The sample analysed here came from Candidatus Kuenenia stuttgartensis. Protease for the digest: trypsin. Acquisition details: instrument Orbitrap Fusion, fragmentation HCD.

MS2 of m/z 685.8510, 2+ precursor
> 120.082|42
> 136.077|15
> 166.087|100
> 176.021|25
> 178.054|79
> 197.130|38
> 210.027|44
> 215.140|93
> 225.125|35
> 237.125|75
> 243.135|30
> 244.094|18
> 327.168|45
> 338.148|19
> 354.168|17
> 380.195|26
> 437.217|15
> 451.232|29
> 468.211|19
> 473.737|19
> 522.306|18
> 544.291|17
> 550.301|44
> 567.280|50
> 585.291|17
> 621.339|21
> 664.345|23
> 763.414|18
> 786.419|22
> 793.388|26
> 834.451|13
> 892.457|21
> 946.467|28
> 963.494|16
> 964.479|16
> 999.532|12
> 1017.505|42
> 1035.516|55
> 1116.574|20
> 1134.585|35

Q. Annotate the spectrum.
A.
| m/z | ion |
|---|---|
| 120.082 | F immonium |
| 166.087 | y1 |
| 215.140 | a2 |
| 225.125 | b2-H2O |
| 237.125 | y2 |
| 243.135 | b2 |
| 244.094 | int EN |
| 338.148 | int EHA |
| 354.168 | b3-H2O |
| 380.195 | int IEH |
| 437.217 | int EHAV |
| 451.232 | int IEHA |
| 468.211 | b4-H2O |
| 473.737 | b8-H2O²⁺ |
| 544.291 | y5 |
| 567.280 | b5-H2O |
| 585.291 | b5 |
| 621.339 | y11²⁺ |
| 786.419 | y7 |
| 946.467 | b8-H2O |
| 964.479 | b8 |
| 999.532 | y9 |
| 1017.505 | b9-H2O |
| 1035.516 | b9 |
| 1116.574 | b10-H2O |
| 1134.585 | b10 |

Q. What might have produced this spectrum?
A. ELENVIEHAVAF
Conf.: 0.99